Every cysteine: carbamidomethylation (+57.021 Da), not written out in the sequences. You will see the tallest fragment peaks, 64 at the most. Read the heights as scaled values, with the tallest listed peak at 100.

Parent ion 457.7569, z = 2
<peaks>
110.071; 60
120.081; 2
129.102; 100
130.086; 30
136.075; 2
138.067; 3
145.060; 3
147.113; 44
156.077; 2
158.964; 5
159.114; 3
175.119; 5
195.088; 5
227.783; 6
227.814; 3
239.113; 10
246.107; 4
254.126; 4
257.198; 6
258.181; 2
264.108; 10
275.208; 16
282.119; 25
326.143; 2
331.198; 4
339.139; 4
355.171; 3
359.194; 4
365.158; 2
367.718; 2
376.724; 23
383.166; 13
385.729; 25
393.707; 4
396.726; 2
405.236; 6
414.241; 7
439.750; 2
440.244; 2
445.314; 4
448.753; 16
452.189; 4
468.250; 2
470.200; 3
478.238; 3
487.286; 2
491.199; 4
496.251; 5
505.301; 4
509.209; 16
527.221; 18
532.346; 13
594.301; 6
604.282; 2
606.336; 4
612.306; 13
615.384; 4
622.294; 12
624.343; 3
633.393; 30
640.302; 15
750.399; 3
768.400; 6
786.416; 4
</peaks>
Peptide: SGHTSGIKK - 0.99
PTMs: none; Formula: C38H67N13O13; Precursor mass error: +1.2 ppm; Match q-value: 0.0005; From protein: Serine-threonine kinase receptor-associated protein (Strap, Q9Z1Z2); Position in protein: 140-148; Termini: one end was not made by the enzyme; Residues the ladder does not order: none
Identified fragments:
immonium H: 110.07
y1-H2O: 129.10
y1-NH3: 130.09
b2: 145.06
y1: 147.11
int. GH: 195.09
int. HT: 239.11
int. TSG: 246.11
a3: 254.13
y2-H2O: 257.20
y2-NH3: 258.18
b3-H2O: 264.11
y2: 275.21
b3: 282.12
int. HTS: 326.14
a4: 355.17
int. TSGI: 359.19
b4-H2O: 365.16
y7-H2O^2: 376.72
b4: 383.17
y7^2: 385.73
y8-H2O^2: 405.24
y8^2: 414.24
y4: 445.31
p-H2O^2: 448.75
b5-H2O: 452.19
b5: 470.20
b6-H2O: 509.21
b6: 527.22
y5: 532.35
a7: 612.31
y6-H2O: 615.38
b7-H2O: 622.29
y6: 633.39
b7: 640.30
b8: 768.40

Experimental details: Sample species: Mus musculus. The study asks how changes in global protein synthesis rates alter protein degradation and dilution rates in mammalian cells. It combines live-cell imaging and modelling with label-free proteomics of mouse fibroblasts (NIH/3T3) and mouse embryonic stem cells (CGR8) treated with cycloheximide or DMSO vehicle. The sample was digested using trypsin. MS2 spectra: HCD, acquired on Orbitrap Exploris 480.